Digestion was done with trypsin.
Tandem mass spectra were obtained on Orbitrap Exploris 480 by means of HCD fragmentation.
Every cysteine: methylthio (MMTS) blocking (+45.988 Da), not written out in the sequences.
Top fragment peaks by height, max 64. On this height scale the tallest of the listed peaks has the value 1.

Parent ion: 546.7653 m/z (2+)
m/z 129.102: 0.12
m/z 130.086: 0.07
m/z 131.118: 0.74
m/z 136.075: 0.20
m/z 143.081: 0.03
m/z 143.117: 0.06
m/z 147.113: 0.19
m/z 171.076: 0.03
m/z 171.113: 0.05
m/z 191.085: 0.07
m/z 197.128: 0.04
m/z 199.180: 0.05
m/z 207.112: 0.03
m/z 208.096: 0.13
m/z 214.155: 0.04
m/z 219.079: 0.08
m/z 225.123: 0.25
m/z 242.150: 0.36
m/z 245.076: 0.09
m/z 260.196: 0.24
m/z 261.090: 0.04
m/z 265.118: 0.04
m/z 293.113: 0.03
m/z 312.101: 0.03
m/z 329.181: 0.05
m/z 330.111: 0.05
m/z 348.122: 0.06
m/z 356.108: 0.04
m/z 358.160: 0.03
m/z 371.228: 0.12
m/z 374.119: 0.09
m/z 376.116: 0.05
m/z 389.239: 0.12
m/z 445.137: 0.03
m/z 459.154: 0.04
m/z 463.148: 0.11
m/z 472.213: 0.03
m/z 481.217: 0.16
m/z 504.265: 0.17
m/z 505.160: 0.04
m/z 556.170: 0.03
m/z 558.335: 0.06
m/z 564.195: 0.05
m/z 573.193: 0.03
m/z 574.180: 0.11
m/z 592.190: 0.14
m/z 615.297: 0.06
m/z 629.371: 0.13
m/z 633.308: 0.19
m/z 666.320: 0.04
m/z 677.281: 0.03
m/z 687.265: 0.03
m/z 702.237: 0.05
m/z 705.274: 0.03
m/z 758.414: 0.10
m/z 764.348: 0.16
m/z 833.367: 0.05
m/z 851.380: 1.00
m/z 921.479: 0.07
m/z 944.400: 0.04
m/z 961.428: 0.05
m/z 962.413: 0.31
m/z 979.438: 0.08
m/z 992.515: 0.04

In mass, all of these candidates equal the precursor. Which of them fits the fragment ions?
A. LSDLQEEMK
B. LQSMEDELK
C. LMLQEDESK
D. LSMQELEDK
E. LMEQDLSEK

Answer: B
Matching b and y ions: 2 for A, 10 for B, 2 for C, 4 for D and 2 for E.

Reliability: 99%
Fragment annotation: 147.113: y1 | 260.196: y2 | 389.239: y3 | 504.265: y4 | 633.308: y5 | 764.348: y6 | 851.380: y7 | 979.438: y8 | 242.150: b2 | 329.181: b3 | 129.102: y1-18 | 130.086: y1-17 | 371.228: y3-18 | 615.297: y5-18 | 833.367: y7-18 | 961.428: y8-18 | 962.413: y8-17 | 481.217: y8-18^2 | 225.123: b2-17 | 687.265: b6-17 | 214.155: a2 | 191.085: int. SM-28 | 219.079: int. SM | 245.076: int. ED | 261.090: int. ME | 330.111: int. SME-18 | 348.122: int. SME | 356.108: int. EDE-18 | 358.160: int. DEL | 374.119: int. EDE | 376.116: int. MED | 463.148: int. SMED | 505.160: int. MEDE
Another precursor seems to contribute: VAYEAALQAR/2 at m/z 546.29, with 171.113: b2 | 558.335: y5 | 629.371: y6 | 758.414: y7 | 921.479: y8 | 992.515: y9